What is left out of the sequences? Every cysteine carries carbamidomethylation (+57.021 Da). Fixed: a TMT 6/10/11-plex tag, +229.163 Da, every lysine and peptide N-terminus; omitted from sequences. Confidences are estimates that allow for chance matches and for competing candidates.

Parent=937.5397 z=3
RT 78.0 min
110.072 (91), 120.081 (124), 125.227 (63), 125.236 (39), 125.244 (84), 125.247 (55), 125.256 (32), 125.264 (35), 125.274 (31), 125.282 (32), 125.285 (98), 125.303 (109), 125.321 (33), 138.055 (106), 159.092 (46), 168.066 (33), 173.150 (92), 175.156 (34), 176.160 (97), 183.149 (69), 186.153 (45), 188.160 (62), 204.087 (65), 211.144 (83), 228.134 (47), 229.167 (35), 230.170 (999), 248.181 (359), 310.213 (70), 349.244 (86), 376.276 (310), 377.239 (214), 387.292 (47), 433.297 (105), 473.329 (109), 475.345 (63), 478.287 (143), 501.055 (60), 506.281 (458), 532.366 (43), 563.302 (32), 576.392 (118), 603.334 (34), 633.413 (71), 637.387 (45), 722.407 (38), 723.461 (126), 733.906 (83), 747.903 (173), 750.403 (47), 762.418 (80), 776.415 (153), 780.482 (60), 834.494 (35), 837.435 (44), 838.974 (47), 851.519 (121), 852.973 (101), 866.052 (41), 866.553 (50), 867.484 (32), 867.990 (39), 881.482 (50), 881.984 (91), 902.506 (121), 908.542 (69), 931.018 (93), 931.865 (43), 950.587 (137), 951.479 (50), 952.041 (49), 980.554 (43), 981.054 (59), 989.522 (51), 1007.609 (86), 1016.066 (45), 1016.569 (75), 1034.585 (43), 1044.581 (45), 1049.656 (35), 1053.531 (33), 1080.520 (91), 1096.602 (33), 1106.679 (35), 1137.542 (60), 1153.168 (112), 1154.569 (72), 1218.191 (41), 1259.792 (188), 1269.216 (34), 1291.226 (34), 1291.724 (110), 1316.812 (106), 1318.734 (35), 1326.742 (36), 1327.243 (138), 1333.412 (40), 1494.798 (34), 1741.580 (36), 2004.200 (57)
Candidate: unidentified
Precursor neutral mass: 2809.597 Da

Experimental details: Species sampled: Gadus morhua. Digested with trypsin. Instrument: Q Exactive; fragmentation: HCD.